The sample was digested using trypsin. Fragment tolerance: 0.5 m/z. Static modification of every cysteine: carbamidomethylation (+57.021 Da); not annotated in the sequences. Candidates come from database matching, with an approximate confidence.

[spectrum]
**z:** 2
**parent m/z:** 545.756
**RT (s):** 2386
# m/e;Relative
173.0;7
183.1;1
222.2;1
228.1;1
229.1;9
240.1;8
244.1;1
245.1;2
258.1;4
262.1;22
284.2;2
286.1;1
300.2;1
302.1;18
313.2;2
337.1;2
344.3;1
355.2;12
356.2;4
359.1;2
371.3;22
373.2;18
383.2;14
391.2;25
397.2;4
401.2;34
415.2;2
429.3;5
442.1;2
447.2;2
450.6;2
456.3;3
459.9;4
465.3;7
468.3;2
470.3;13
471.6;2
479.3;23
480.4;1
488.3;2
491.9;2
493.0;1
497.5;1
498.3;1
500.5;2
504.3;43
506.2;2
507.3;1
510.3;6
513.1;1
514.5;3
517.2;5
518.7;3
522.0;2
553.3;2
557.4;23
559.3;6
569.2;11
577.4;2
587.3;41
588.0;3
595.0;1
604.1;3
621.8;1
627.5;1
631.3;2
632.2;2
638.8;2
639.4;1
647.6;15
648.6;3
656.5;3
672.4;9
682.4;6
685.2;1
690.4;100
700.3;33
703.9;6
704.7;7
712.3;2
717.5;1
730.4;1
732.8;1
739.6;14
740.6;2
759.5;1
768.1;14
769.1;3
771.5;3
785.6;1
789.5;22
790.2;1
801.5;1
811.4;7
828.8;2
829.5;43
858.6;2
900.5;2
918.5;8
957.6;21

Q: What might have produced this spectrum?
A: GDEVWIEKD
Match probability: 99%

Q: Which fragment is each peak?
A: 262.1 y2, 391.2 y3, 504.3 y4, 690.4 y5, 789.5 y6, 918.5 y7, 459.9 y7(2+), 173.0 b2, 302.1 b3, 401.2 b4, 587.3 b5, 700.3 b6, 829.5 b7, 957.6 b8, 479.3 b8(2+), 771.5 y6-18, 383.2 b4-18, 569.2 b5-18, 682.4 b6-18, 811.4 b7-18, 559.3 a5, 373.2 y3-18 or a4, 672.4 y5-18 or a6